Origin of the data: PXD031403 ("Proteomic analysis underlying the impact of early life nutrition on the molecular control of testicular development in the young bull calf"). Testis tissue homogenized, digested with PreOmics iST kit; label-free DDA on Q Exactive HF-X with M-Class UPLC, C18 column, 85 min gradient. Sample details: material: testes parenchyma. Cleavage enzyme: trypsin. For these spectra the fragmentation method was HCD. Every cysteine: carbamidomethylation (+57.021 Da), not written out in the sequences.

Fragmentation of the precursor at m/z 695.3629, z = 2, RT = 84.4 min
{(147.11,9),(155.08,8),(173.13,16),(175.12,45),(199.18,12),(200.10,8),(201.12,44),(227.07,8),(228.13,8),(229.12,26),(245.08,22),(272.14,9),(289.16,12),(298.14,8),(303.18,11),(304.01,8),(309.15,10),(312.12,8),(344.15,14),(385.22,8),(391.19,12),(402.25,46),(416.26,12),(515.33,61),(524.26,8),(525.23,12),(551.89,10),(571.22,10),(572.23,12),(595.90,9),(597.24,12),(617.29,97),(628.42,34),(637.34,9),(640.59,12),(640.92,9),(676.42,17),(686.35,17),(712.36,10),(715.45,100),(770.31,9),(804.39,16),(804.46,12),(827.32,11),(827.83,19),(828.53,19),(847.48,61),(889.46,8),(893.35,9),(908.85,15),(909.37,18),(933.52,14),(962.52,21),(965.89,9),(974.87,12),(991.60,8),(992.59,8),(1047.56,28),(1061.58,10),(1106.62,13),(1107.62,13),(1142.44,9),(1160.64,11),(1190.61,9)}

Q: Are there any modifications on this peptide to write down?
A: No modification to report.

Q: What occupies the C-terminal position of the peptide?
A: The residue is arginine (R).

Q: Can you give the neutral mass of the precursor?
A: 1388.711 Da [(m/z − 1.00728) × 2].

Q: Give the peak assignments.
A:
175.12  y1 +R
524.26  y3 +WY
637.34  y4 +L
847.48  y6 +PI
962.52  y7 +D
1061.58  y8 +V
1190.61  y9 +E
200.10  b2 +QA
312.12  b3-NH3
525.23  b5-H2O
686.35  parent-H2O 2+

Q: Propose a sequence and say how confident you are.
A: QAEVDPILWYR
Estimated confidence: firm, 99%
Probably mixed in: DIINEQFLLQR/2 at m/z 694.88, with b2 229.12, y2 303.18, y3 416.26, y7 933.52, y8 1047.56, y9 1160.64